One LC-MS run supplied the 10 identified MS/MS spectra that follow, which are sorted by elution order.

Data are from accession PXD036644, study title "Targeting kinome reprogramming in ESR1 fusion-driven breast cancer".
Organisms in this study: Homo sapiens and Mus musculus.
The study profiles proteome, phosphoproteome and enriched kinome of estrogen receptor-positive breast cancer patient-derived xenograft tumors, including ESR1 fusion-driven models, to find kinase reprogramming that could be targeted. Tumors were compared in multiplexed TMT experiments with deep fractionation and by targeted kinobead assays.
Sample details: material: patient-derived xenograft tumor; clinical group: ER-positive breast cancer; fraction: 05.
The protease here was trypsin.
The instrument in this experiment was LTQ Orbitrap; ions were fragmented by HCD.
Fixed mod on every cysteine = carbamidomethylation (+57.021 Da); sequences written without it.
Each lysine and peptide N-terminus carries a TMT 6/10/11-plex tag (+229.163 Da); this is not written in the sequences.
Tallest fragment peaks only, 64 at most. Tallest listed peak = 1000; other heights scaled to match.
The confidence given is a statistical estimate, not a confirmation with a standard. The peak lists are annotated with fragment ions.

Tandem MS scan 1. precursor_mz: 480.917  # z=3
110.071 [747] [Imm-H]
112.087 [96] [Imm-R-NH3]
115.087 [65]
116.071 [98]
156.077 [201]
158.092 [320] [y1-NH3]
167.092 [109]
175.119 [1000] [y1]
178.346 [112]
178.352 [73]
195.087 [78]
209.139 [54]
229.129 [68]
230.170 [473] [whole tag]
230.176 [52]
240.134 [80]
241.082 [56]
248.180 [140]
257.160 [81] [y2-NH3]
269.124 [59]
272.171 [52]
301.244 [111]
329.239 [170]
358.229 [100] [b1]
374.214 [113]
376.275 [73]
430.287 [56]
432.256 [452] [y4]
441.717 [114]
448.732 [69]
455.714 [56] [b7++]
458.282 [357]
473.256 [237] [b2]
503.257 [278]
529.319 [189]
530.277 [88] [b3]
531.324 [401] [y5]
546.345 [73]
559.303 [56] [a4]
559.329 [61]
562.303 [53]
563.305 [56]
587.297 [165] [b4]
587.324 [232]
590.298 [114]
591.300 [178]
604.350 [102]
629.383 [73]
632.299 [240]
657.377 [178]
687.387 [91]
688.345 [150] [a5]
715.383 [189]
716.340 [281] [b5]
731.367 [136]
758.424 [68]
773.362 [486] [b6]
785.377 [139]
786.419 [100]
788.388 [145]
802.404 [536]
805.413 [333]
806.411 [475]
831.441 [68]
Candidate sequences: {"QDGGEGHVGTVR": "almost certain"}
Monoisotopic mass: 1439.7320 Da
Precursor neutral mass: 1439.729 Da

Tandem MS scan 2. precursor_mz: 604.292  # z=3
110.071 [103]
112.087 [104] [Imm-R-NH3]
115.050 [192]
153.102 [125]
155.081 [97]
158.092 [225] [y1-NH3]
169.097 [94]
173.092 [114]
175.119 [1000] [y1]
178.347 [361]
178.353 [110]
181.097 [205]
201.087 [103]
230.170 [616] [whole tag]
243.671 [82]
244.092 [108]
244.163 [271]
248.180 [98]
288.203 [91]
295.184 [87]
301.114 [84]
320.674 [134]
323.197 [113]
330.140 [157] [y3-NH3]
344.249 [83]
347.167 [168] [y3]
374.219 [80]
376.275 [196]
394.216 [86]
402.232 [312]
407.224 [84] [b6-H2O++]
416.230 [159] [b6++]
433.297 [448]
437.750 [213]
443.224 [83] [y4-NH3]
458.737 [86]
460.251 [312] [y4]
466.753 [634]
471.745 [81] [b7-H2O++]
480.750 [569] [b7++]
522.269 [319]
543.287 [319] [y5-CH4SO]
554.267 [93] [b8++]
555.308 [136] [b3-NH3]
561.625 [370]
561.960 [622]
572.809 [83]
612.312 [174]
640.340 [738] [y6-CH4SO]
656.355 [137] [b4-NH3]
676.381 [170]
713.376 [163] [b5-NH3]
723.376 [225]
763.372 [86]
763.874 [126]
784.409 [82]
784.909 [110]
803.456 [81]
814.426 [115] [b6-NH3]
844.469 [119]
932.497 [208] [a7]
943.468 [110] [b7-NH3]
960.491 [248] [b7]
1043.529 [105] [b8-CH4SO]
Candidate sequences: {"REGTGTEM[Oxidation]PM[Oxidation]IGDR": "highly likely"}
Monoisotopic mass: 1809.8552 Da
Precursor neutral mass: 1809.854 Da

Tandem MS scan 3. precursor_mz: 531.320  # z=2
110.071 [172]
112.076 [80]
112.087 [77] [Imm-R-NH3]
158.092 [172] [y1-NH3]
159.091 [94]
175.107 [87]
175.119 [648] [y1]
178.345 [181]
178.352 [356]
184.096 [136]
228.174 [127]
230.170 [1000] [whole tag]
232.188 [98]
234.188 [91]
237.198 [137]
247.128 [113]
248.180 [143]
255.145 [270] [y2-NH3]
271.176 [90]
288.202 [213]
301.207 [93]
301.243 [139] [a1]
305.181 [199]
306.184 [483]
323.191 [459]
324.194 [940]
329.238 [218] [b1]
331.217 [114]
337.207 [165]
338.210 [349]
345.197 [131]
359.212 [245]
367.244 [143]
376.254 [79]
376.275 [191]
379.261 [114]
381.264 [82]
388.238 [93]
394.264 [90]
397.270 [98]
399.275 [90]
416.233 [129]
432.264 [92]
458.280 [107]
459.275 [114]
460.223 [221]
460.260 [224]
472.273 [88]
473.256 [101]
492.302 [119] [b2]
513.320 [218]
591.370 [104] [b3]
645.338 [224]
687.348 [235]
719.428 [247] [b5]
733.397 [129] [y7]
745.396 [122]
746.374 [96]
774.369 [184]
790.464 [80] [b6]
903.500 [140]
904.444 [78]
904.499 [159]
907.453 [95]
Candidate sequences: {"VYVAGAPR": "almost certain"}
Monoisotopic mass: 1060.6232 Da
Precursor neutral mass: 1060.625 Da

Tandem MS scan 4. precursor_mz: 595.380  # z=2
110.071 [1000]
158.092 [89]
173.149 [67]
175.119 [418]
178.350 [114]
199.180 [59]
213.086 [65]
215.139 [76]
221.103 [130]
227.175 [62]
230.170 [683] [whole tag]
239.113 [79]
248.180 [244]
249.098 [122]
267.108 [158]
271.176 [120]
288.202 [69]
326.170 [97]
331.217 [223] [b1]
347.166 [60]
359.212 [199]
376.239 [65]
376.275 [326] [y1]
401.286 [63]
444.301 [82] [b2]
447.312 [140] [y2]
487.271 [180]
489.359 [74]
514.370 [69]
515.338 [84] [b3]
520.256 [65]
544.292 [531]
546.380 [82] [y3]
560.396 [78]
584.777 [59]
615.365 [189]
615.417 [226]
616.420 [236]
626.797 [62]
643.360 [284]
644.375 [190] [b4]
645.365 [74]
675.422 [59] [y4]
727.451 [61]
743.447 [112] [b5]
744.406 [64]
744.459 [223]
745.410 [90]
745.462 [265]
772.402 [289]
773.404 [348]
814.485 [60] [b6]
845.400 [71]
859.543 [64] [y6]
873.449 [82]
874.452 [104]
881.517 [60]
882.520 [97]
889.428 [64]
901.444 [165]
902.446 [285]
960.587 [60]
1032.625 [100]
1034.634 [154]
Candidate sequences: {"TLAEVAK": "highly likely"}
Monoisotopic mass: 1188.7484 Da
Precursor neutral mass: 1188.745 Da

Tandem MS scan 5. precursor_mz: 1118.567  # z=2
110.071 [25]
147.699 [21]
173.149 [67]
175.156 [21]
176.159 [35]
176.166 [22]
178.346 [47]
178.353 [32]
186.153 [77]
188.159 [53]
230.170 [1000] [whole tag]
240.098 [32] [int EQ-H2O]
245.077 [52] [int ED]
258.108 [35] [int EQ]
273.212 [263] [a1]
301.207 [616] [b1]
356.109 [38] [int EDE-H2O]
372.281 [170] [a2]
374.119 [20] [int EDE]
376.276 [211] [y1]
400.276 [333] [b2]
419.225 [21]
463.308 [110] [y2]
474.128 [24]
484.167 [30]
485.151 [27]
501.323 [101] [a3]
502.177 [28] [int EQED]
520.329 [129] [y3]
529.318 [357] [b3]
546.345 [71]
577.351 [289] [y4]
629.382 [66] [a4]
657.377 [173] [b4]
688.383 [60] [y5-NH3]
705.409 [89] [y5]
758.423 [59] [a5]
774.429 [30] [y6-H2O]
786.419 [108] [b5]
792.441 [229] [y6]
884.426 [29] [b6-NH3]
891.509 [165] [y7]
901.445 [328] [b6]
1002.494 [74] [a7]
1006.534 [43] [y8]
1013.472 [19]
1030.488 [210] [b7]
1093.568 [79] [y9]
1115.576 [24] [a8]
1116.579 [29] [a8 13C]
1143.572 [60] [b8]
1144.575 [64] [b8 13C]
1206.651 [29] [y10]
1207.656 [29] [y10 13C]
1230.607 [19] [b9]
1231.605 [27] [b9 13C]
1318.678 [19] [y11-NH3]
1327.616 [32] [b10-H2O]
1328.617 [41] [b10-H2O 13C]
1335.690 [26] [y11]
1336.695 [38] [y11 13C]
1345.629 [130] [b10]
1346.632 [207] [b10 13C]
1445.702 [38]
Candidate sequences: {"AVEQEDELSDVSQGGSK": "almost certain"}
Monoisotopic mass: 2235.1272 Da
Precursor neutral mass: 2235.119 Da

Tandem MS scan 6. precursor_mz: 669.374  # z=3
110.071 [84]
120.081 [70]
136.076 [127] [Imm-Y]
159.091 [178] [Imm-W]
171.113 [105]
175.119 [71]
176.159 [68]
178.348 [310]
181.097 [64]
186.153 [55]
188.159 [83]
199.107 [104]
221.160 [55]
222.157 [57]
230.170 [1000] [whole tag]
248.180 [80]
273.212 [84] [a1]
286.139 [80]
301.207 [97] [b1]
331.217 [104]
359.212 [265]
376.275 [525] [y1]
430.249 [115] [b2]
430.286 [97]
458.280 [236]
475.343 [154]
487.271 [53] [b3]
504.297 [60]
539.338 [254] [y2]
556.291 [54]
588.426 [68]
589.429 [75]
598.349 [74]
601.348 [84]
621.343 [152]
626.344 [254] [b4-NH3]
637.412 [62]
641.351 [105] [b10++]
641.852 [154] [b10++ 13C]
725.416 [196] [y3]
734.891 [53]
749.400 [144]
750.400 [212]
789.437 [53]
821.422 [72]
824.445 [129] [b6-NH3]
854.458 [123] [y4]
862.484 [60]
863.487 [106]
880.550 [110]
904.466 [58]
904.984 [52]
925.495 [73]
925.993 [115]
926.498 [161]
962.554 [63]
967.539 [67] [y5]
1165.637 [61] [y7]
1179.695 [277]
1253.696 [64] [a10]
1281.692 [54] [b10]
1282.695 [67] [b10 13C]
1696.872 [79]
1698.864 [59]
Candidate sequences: {"AEGRPTPTIEWYK": "almost certain"}
Monoisotopic mass: 2005.1039 Da
Precursor neutral mass: 2005.100 Da

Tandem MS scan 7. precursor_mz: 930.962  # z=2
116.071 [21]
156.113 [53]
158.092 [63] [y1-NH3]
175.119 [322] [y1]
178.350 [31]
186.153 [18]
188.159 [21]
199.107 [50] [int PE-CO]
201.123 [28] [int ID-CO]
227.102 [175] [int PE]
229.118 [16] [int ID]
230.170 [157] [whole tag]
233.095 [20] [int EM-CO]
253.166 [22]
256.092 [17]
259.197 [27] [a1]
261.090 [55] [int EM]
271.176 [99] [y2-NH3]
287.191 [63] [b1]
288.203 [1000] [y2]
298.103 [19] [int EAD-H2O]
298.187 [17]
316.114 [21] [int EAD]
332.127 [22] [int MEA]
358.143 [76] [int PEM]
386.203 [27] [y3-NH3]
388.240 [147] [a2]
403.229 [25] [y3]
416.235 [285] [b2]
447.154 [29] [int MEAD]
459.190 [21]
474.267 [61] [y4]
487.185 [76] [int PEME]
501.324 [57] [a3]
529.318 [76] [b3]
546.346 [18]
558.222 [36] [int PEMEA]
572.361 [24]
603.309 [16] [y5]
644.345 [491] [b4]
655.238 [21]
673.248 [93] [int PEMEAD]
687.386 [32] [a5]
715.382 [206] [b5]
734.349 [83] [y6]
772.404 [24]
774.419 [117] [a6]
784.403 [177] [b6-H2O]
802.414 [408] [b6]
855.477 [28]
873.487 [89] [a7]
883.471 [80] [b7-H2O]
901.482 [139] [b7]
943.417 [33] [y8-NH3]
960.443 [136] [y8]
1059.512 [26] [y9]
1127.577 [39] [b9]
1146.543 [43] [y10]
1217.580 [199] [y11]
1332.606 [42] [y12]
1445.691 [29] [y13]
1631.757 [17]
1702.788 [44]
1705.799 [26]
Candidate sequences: {"GEIDASVPEMEADLR": "almost certain"}
Monoisotopic mass: 1859.9138 Da
Precursor neutral mass: 1859.909 Da

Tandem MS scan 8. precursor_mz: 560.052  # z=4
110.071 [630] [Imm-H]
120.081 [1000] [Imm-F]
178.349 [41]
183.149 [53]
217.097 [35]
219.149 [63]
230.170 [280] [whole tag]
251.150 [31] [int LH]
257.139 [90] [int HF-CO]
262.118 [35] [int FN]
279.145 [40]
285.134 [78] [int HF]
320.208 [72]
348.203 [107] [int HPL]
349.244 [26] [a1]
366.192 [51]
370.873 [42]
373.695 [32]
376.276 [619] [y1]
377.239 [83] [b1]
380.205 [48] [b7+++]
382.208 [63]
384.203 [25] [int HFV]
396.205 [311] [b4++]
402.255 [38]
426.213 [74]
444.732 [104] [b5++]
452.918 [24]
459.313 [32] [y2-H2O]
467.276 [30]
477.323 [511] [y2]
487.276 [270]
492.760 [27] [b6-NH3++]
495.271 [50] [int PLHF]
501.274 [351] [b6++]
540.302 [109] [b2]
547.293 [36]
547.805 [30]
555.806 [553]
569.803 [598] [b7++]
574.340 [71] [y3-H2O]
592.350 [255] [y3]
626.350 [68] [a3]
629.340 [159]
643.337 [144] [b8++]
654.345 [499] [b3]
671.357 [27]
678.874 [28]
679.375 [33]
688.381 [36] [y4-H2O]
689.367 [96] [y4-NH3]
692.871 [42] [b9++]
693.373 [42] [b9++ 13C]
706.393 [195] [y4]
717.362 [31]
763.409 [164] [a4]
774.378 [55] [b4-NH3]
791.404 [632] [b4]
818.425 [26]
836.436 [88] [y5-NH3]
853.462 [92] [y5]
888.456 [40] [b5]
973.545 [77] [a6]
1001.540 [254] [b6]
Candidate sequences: {"FYNHPLHFVFNDTK": "almost certain"}
Monoisotopic mass: 2236.1835 Da
Precursor neutral mass: 2236.179 Da

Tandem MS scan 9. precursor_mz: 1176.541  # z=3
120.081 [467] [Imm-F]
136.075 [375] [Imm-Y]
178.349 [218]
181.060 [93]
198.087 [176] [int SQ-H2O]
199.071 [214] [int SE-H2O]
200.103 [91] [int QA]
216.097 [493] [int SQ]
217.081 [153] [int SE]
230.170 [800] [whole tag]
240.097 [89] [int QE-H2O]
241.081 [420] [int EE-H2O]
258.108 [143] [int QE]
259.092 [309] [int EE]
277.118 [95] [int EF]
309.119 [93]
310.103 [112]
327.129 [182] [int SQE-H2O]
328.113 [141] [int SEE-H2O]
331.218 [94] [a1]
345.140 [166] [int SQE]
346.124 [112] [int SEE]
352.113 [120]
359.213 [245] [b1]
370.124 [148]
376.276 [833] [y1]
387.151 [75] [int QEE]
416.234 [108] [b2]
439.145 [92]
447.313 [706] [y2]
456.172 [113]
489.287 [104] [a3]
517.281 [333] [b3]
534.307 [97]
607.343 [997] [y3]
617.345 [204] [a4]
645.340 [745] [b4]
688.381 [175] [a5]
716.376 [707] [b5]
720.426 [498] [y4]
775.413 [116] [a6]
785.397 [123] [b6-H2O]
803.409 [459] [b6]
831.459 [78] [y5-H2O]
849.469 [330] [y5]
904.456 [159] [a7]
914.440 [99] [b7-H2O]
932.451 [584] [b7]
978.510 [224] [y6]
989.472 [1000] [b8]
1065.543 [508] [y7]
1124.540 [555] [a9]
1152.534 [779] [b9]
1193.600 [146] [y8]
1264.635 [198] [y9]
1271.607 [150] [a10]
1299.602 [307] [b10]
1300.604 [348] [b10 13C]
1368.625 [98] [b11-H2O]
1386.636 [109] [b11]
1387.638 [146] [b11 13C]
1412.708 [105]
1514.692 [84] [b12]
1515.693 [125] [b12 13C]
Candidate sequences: {"EGTQASEGYFSQSQEEEFAQSEELCAK": "almost certain"}
Monoisotopic mass: 3526.6088 Da
Precursor neutral mass: 3526.601 Da

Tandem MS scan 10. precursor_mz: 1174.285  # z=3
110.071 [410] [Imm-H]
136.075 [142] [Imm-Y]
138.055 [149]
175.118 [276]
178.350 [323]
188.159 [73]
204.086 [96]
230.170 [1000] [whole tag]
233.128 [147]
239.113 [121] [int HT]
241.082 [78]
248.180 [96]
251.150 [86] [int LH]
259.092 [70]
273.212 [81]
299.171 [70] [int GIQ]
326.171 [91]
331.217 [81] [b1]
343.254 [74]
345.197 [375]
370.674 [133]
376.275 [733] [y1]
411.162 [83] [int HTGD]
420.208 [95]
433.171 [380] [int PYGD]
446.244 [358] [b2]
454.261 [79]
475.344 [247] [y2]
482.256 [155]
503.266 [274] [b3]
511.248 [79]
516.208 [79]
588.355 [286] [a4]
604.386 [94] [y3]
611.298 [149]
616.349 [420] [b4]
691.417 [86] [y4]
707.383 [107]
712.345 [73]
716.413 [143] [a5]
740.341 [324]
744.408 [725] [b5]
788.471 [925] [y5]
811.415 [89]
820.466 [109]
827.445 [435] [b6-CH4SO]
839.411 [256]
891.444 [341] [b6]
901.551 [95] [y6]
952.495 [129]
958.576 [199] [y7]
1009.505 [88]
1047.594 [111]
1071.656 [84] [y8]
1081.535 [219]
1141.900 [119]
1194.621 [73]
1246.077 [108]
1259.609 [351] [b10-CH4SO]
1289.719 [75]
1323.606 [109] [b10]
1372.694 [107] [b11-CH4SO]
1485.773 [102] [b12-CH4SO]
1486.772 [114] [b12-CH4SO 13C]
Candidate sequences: {"TDGIQM[Oxidation]PYGDILLHTGDFTELGLPSEVK": "highly likely"}
Monoisotopic mass: 3519.8213 Da
Precursor neutral mass: 3519.833 Da